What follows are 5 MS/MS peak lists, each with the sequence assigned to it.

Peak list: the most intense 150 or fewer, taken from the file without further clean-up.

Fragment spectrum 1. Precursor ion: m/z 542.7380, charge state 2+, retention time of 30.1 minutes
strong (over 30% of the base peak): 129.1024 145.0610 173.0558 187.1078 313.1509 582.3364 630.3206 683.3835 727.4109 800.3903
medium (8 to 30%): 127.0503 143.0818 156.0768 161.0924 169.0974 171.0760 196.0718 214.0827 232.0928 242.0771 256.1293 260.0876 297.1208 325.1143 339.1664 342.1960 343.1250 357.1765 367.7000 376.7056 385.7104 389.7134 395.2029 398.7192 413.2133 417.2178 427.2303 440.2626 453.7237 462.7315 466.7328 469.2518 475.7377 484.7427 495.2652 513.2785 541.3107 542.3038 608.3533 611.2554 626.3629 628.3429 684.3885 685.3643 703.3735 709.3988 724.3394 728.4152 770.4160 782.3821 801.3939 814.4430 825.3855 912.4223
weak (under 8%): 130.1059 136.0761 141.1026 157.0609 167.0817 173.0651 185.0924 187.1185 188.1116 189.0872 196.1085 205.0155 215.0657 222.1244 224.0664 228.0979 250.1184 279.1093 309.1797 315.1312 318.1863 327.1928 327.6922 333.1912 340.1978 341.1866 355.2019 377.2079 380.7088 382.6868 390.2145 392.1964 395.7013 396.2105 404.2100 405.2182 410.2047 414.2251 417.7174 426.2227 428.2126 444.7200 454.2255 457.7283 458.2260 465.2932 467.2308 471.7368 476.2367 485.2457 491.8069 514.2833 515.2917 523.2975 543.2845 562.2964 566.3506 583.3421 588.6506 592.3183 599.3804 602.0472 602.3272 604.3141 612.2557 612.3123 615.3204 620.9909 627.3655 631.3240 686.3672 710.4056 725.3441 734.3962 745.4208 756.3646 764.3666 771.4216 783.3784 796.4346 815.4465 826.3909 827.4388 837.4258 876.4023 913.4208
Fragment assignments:
| m/z | ion |
|---|---|
| 187.1078 | y2 |
| 611.2554 | y5 |
| 724.3394 | y6 |
| 825.3855 | y7 |
| 912.4223 | y8 |
| 173.0558 | b2 |
| 260.0876 | b3 |
| 630.3206 | b6 |
| 169.0974 | y2-H2O |
| 256.1293 | y3-H3PO4 |
| 357.1765 | y4-H3PO4 |
| 513.2785 | y5-H3PO4 |
| 626.3629 | y6-H3PO4 |
| 727.4109 | y7-H3PO4 |
| 814.4430 | y8-H3PO4 |
| 242.0771 | b3-H2O |
| 343.1250 | b4-H2O |
| 612.3123 | b6-H2O |
| 800.3903 | b8-H3PO4 |
| 145.0610 | a2 |
| 232.0928 | a3 |
| 602.3272 | a6 |
| 161.0924 | internal-ST-CO |
| 171.0760 | internal-ST-H2O |
| 189.0872 | internal-ST |
| 188.1116 | y2 M+1 |
| 514.2833 | y5-H3PO4 M+1 |
| 612.2557 | y5 M+1 |
| 627.3655 | y6-H3PO4 M+1 |
| 631.3240 | b6 M+1 |
| 725.3441 | y6 M+1 |
| 728.4152 | y7-H3PO4 M+1 |
| 801.3939 | b8-H3PO4 M+1 |
| 815.4465 | y8-H3PO4 M+1 |
| 826.3909 | y7 M+1 |
| 913.4208 | y8 M+1 |
Proposed sequence: DGSTLRTS(+79.97)PA - 98%
Intensity explained: 41%
Bond coverage: 6 of 9
Protein's organism: Trichoplusia ni
Precursor neutral mass: 1083.461 Da

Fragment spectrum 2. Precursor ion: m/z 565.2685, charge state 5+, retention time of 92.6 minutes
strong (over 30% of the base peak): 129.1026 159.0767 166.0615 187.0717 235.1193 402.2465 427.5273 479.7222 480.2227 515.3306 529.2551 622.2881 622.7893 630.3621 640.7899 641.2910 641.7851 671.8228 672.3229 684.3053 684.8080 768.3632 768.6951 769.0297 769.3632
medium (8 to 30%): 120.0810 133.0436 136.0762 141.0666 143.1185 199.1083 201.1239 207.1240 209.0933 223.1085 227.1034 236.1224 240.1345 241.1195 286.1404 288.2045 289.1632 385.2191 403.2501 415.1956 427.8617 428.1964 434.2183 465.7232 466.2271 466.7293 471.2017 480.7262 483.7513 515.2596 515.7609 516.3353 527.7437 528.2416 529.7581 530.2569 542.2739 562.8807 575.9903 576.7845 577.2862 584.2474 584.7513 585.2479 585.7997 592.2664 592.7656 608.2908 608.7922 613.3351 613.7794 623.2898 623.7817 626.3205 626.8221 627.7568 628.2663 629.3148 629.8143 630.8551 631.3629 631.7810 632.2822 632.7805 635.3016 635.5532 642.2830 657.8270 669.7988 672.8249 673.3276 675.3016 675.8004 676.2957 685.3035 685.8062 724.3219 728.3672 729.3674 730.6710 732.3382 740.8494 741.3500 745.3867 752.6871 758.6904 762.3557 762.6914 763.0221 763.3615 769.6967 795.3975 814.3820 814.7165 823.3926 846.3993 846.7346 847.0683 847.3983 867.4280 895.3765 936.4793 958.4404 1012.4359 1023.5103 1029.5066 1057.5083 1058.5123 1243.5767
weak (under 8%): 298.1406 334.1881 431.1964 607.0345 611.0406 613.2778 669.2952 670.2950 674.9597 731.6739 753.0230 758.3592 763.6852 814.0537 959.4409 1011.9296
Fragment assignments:
| m/z | ion |
|---|---|
| 288.2045 | y2 |
| 402.2465 | y3 |
| 515.3306 | y4 |
| 630.3621 | y5 |
| 745.3867 | y6 |
| 527.7437 | y9²⁺ |
| 592.2664 | y10²⁺ |
| 640.7899 | y11²⁺ |
| 684.3053 | y12²⁺ |
| 740.8494 | y13²⁺ |
| 768.3632 | y19³⁺ |
| 814.0537 | y20³⁺ |
| 846.3993 | y21³⁺ |
| 187.0717 | b2 |
| 286.1404 | b3 |
| 542.2739 | b9²⁺ |
| 1243.5767 | b10 |
| 622.2881 | b10²⁺ |
| 415.1956 | b10³⁺ |
| 671.8228 | b11²⁺ |
| 728.3672 | b12²⁺ |
| 385.2191 | y3-NH3 |
| 613.3351 | y5-NH3 |
| 631.7810 | y11-H2O²⁺ |
| 632.2822 | y11-NH3²⁺ |
| 675.3016 | y12-H2O²⁺ |
| 732.3382 | y13-NH3²⁺ |
| 613.2778 | b10-H2O²⁺ |
| 613.7794 | b10-NH3²⁺ |
| 159.0767 | a2 |
| 199.1083 | internal-PE-CO |
| 201.1239 | internal-LS |
| 207.1240 | internal-PH-CO |
| 209.0933 | internal-PE-H2O |
| 227.1034 | internal-PE |
| 235.1193 | internal-PH |
| 298.1406 | internal-PEA |
| 334.1881 | internal-VPH |
| 724.3219 | internal-PRFYC(+57.02) |
| 823.3926 | internal-PRFYC(+57.02)V |
| 120.0810 | imm(F) |
| 133.0436 | imm(C(cam)) |
| 136.0762 | imm(Y) |
| 236.1224 | internal-PH M+1 |
| 403.2501 | y3 M+1 |
| 516.3353 | y4 M+1 |
| 528.2416 | y9²⁺ M+1 |
| 592.7656 | y10²⁺ M+1 |
| 622.7893 | b10²⁺ M+1 |
| 623.2898 | b10²⁺ M+2 |
| 631.3629 | y5 M+1 |
| 632.7805 | y11-NH3²⁺ M+1 |
| 641.2910 | y11²⁺ M+1 |
| 672.3229 | b11²⁺ M+1 |
| 672.8249 | b11²⁺ M+2 |
| 673.3276 | b11²⁺ M+3 |
| 675.8004 | y12-H2O²⁺ M+1 |
| 684.8080 | y12²⁺ M+1 |
| 685.3035 | y12²⁺ M+2 |
| 685.8062 | y12²⁺ M+3 |
| 741.3500 | y13²⁺ M+1 |
| 768.6951 | y19³⁺ M+1 |
| 769.0297 | y19³⁺ M+2 |
| 769.3632 | y19³⁺ M+3 |
| 814.3820 | y20³⁺ M+1 |
| 814.7165 | y20³⁺ M+2 |
| 846.7346 | y21³⁺ M+1 |
| 847.0683 | y21³⁺ M+2 |
| 847.3983 | y21³⁺ M+3 |
Proposed sequence: DAVPHPRFYC(+57.02)VLSPEASEDDLNRL and a sodium ion in place of a proton (+21.982 Da), position not fixed by the fragments - 90%
Precursor neutral mass: 2821.306 Da

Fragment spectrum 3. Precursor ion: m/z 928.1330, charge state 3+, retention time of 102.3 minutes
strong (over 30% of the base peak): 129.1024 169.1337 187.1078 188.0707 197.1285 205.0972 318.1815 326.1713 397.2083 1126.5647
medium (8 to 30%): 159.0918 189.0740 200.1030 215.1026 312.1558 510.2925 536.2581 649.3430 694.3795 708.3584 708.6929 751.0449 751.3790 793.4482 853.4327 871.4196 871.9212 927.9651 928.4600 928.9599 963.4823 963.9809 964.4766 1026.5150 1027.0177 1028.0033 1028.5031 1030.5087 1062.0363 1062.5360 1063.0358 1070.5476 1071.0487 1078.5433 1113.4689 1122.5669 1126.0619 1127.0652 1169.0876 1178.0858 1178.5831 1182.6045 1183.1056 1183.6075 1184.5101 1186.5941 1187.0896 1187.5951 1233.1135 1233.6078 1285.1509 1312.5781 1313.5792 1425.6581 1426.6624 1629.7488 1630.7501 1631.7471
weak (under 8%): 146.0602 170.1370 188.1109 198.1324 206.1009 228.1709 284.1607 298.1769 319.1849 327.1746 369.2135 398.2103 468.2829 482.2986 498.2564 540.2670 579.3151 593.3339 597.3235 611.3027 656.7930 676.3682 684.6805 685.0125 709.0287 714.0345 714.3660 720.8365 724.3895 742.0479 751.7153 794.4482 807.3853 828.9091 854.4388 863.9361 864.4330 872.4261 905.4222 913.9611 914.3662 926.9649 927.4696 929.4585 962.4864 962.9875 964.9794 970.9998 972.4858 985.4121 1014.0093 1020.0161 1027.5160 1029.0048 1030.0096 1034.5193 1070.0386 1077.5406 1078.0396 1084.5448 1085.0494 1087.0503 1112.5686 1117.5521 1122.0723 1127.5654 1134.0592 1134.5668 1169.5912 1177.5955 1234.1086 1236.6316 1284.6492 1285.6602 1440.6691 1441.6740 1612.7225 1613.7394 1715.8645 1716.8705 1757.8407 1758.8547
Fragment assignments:
| m/z | ion |
|---|---|
| 205.0972 | y1 |
| 318.1815 | y2 |
| 853.4327 | y7 |
| 1629.7488 | y13 |
| 1757.8407 | y14 |
| 1030.0096 | y17²⁺ |
| 1122.0723 | y19²⁺ |
| 1186.5941 | y20²⁺ |
| 1284.6492 | y22²⁺ |
| 215.1026 | b2 |
| 312.1558 | b3 |
| 540.2670 | b5 |
| 611.3027 | b6 |
| 724.3895 | b7 |
| 1169.0876 | b21²⁺ |
| 1233.1135 | b22²⁺ |
| 1077.5406 | y9-H2O |
| 1612.7225 | y13-NH3 |
| 1177.5955 | y20-H2O²⁺ |
| 1178.0858 | y20-NH3²⁺ |
| 187.1078 | a2 |
| 284.1607 | a3 |
| 326.1713 | internal-PVE |
| 397.2083 | internal-PVEA |
| 510.2925 | internal-PVEAL |
| 159.0918 | imm(W) |
| 188.1109 | a2 M+1 |
| 206.1009 | y1 M+1 |
| 319.1849 | y2 M+1 |
| 327.1746 | internal-PVE M+1 |
| 398.2103 | internal-PVEA M+1 |
| 854.4388 | y7 M+1 |
| 1030.5087 | y17²⁺ M+1 |
| 1122.5669 | y19²⁺ M+1 |
| 1169.5912 | b21²⁺ M+1 |
| 1178.5831 | y20-NH3²⁺ M+1 |
| 1187.0896 | y20²⁺ M+1 |
| 1187.5951 | y20²⁺ M+2 |
| 1233.6078 | b22²⁺ M+1 |
| 1234.1086 | b22²⁺ M+2 |
| 1285.1509 | y22²⁺ M+1 |
| 1285.6602 | y22²⁺ M+2 |
| 1613.7394 | y13-NH3 M+1 |
| 1630.7501 | y13 M+1 |
| 1631.7471 | y13 M+2 |
| 1758.8547 | y14 M+1 |
Proposed sequence: DVPVEALTTVKPYC(+57.02)NEIHAQAQLW - 99%
Intensity explained: 36%
Bond coverage: 12 of 23
Precursor neutral mass: 2781.377 Da

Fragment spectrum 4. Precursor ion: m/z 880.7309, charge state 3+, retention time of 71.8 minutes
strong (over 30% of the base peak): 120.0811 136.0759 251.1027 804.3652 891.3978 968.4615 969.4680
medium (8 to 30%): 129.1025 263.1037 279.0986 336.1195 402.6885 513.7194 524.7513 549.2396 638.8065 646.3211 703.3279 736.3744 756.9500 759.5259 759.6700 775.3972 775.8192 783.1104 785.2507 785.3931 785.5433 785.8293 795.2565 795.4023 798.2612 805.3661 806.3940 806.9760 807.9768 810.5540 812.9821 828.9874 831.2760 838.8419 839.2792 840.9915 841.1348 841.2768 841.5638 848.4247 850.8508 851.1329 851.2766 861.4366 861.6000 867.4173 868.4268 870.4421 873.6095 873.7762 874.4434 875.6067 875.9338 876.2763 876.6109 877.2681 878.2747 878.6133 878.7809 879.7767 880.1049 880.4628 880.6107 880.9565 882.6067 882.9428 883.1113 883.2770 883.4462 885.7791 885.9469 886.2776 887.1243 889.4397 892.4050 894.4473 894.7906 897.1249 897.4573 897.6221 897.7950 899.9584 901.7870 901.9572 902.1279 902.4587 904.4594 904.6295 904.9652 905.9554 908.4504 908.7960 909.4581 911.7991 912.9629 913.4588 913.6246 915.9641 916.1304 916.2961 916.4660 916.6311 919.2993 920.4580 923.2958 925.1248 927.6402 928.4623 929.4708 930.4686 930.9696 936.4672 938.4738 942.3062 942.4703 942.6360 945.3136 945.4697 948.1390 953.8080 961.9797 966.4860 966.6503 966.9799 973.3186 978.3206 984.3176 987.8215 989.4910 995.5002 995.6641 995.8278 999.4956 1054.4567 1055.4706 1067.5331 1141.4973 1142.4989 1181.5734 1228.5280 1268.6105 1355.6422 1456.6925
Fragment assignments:
| m/z | ion |
|---|---|
| 736.3744 | y7 |
| 867.4173 | y8 |
| 968.4615 | y9 |
| 1067.5331 | y10 |
| 1181.5734 | y11 |
| 1268.6105 | y12 |
| 1355.6422 | y13 |
| 1456.6925 | y14 |
| 279.0986 | b2 |
| 336.1195 | b3 |
| 513.7194 | b9²⁺ |
| 549.2396 | b10²⁺ |
| 263.1037 | y2-NH3 |
| 646.3211 | b6-H3PO4 |
| 928.4623 | b9-H3PO4 |
| 999.4956 | b10-H3PO4 |
| 251.1027 | a2 |
| 120.0811 | imm(F) |
| 136.0759 | imm(Y) |
| 868.4268 | y8 M+1 |
| 929.4708 | b9-H3PO4 M+1 |
| 930.4686 | b9-H3PO4 M+2 |
| 969.4680 | y9 M+1 |
Proposed sequence: DYGIKS(+79.97)PNAASTSSNVTMTRGAANF - 90%
Intensity explained: 21%
Bond coverage: 12 of 24
Precursor neutral mass: 2639.171 Da

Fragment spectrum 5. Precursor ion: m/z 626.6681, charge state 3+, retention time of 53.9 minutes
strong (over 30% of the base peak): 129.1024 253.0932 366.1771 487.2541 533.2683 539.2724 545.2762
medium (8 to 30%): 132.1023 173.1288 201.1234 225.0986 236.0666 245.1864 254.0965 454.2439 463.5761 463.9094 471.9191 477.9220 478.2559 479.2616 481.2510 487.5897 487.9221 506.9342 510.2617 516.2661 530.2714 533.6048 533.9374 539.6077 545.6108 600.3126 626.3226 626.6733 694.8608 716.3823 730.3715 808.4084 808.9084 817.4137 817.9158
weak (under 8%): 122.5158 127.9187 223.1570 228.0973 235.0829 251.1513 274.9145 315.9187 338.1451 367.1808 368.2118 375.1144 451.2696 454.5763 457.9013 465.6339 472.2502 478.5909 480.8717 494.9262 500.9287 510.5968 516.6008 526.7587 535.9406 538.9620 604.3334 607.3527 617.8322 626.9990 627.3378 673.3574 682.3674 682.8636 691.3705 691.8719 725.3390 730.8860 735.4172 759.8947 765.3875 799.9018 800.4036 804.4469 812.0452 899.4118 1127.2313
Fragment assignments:
| m/z | ion |
|---|---|
| 132.1023 | y1 |
| 245.1864 | y2 |
| 253.0932 | b2 |
| 366.1771 | b3 |
| 607.3527 | b5 |
| 735.4172 | b6 |
| 368.2118 | b6²⁺ |
| 694.8608 | b12²⁺ |
| 730.3715 | b13²⁺ |
| 817.4137 | b15²⁺ |
| 691.3705 | y13-H2O²⁺ |
| 804.4469 | y15-H2O²⁺ |
| 235.0829 | b2-H2O |
| 765.3875 | b14-NH3²⁺ |
| 808.4084 | b15-H2O²⁺ |
| 225.0986 | a2 |
| 626.6733 | precursor³⁺ |
| 338.1451 | internal-AEH |
| 254.0965 | b2 M+1 |
| 367.1808 | b3 M+1 |
| 691.8719 | y13-H2O²⁺ M+1 |
| 808.9084 | b15-H2O²⁺ M+1 |
| 817.9158 | b15²⁺ M+1 |
Proposed sequence: DHLIKQGMKAEHASSLL - 99%
Intensity explained: 33%
Bond coverage: 8 of 16
Precursor neutral mass: 1876.982 Da

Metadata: The proteins underwent Asp-N digestion. Instrument: Orbitrap Exploris 480 (fragmentation by HCD).